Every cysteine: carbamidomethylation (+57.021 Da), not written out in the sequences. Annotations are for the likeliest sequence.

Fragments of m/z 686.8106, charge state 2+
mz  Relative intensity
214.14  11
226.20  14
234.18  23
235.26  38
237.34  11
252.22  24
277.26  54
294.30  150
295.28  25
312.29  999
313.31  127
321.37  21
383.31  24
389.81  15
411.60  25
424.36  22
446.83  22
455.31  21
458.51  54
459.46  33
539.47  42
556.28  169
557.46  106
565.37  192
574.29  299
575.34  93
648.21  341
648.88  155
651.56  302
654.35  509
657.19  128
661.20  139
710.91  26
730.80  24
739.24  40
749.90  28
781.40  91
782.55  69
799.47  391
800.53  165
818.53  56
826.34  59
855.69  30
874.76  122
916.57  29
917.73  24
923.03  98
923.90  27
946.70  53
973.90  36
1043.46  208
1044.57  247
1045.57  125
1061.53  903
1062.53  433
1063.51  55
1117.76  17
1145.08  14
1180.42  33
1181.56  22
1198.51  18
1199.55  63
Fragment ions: y2 +HR = 312.29; y4 +FD = 574.29; y6 +HD = 826.34; y8^2 +RF = 565.37; b6 = 799.47; b8 +FD = 1061.53; b9 +H = 1198.51; y2-18 = 294.30; b2-18 = 226.20; b3-17 = 383.31; b6-18 = 781.40; b8-18 = 1043.46; b8-17 = 1044.57; y4-18 or y8-18^2 = 556.28; y4 M+1 = 575.34; b6 M+1 = 800.53; b8-17 M+1 = 1045.57; b8 M+1 = 1062.53
Call: QDRFHDFDHR
Probability: 99%
PTMs: none
Molecular formula: C59H81N21O18
Calculated mass: 1371.6068 Da
Mass error: -0.1 ppm
Explained intensity: 60%
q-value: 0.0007

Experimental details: Organism: Mus musculus. The sample: material: testis; treatment: anti-ASB1 immunoprecipitation; extract: immunoprecipitate, in-gel tryptic digest. The protease used was trypsin. Instrument = LTQ Orbitrap Velos. Fragments were measured at unit resolution, so match them within 0.5 m/z.